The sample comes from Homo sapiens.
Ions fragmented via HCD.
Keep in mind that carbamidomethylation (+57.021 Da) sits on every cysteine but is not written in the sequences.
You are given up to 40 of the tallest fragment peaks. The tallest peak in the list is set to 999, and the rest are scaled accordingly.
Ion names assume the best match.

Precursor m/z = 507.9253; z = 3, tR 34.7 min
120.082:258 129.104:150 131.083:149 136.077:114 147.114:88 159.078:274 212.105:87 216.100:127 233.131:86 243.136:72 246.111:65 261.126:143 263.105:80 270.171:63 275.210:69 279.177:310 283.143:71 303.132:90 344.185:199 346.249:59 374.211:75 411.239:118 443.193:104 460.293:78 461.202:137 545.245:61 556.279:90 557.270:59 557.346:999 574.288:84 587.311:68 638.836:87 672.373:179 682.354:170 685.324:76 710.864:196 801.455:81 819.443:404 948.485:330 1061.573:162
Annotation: 147.114: y1 +K, 275.210: y2 +K, 346.249: y3 +A, 460.293: y4 +N, 557.346: y5 +P, 279.177: y5 2+, 672.373: y6 +D, 819.443: y7 +F, 948.485: y8 +E, 1061.573: y9 +L, 638.836: y11 2+ +SQ, 682.354: y12 2+ +S, 710.864: y13 2+ +G, 159.078: b2 +TG, 246.111: b3 +S, 461.202: b5 +SQ, 574.288: b6 +L, 129.104: y1-H2O, 443.193: b5-H2O, 556.279: b6-H2O, 685.324: b7-H2O, 131.083: a2, 212.105: int. PN, 216.100: int. SQ, 243.136: int. LE, 263.105: int. FD, 283.143: int. PNA, 303.132: int. SSQ, 411.239: int. PNAK, 120.082: immonium F
Putative IDs:
#1 TGSSQLEFDPNAKK (high, 99%)
Modifications: none
Theoretical neutral mass: 1520.7471 Da
Cleavages seen: 12 of 13
Taxon: Homo sapiens
Precursor neutral mass: 1520.754 Da
Order taken from the database: S4-Q5